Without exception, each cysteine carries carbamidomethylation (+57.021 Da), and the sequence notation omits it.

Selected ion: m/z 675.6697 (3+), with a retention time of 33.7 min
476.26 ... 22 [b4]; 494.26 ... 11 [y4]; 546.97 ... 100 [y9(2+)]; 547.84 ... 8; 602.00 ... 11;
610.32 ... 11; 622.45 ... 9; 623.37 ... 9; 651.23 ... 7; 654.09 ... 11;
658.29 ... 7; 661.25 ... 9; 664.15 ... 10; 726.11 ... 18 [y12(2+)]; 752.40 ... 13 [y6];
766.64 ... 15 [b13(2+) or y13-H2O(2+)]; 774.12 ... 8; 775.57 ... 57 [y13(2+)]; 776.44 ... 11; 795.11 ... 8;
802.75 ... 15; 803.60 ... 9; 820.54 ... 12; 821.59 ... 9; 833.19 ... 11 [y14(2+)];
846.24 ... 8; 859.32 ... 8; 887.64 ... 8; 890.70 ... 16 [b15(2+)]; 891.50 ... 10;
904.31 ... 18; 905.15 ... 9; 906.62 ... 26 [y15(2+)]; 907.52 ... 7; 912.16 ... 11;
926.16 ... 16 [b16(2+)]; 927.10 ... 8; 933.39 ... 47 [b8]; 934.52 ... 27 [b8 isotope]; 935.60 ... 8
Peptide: GRFDVGWDALREETFAR 99%
Mods: none
Chemical formula: C90H133N27O27
Error: +0.4 ppm
Explained intensity: 59%
Species: Mycobacterium tuberculosis

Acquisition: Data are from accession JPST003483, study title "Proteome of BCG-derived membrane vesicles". The sample under study is from Mycobacterium tuberculosis variant bovis BCG. Sample details: strain: BCG; material: membrane vesicles; extract: SDS-PAGE in-gel tryptic digest. Proteins were cut into peptides with trypsin. Spectra were acquired on LTQ Orbitrap Velos Pro. Fragment m/z values are accurate only to about 0.5.